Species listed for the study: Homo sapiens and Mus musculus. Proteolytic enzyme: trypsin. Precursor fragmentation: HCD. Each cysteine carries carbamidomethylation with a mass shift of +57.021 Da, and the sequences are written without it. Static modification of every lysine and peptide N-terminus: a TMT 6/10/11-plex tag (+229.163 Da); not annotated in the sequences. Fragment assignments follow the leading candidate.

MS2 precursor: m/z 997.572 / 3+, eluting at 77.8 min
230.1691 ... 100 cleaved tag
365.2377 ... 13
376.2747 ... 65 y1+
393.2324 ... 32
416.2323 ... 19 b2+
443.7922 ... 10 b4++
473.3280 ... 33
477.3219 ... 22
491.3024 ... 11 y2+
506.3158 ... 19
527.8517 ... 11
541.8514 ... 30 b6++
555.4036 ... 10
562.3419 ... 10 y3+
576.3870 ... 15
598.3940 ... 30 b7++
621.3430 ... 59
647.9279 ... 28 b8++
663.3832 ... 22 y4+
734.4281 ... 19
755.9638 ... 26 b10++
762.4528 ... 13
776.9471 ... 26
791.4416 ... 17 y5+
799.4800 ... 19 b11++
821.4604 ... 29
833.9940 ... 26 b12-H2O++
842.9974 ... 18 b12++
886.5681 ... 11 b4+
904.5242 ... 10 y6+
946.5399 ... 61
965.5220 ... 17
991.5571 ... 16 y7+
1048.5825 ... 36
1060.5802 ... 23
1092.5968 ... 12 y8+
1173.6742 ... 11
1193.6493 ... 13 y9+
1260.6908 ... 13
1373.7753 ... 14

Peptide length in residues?
Length: 22 residues.

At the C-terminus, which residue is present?
Lysine, written K.

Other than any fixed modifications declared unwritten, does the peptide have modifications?
No modification to report.

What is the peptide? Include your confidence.
ADIKPVIVTDSSITTSLQTADK (confidence 90%)